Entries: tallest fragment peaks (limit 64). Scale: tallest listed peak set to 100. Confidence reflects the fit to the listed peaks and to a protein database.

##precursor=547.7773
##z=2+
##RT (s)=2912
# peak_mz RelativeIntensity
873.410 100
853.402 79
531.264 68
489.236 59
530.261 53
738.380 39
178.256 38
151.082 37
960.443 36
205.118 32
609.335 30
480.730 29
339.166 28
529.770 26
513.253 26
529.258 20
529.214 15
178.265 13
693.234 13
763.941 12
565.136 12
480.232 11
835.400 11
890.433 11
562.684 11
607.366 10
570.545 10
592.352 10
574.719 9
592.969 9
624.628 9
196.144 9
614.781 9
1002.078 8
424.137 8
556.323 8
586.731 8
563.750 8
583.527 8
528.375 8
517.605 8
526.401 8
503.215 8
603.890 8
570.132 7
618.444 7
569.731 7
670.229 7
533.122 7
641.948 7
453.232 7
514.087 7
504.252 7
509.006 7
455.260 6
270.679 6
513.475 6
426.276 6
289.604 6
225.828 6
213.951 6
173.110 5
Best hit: QLDERTFSV
Posterior probability: 99%
Elemental formula: C47H75N13O17
Intensity explained: 41%
Protein: Gliomedin (GLDN, Q6ZMI3)
Order not fixed by the main ion series: Q1-L2, T6-F7
Peak annotations:
b7-NH3 873.41
y7 853.40
b8^2 489.24
y6 738.38
b8-NH3 960.44
y2 205.12
y5 609.34
b3-H2O 339.17
b8-H2O^2 480.23
y7-H2O 835.40
b7 890.43
y4 453.23

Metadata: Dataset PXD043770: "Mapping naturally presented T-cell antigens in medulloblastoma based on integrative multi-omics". The analysed material came from Homo sapiens. Conditions of this sample: material: brain tumor tissue; clinical group: medulloblastoma; extract: HLA class I immunoprecipitation (W6/32). No protease was used to prepare these peptides. Run on Orbitrap Fusion Lumos, fragmented with CID.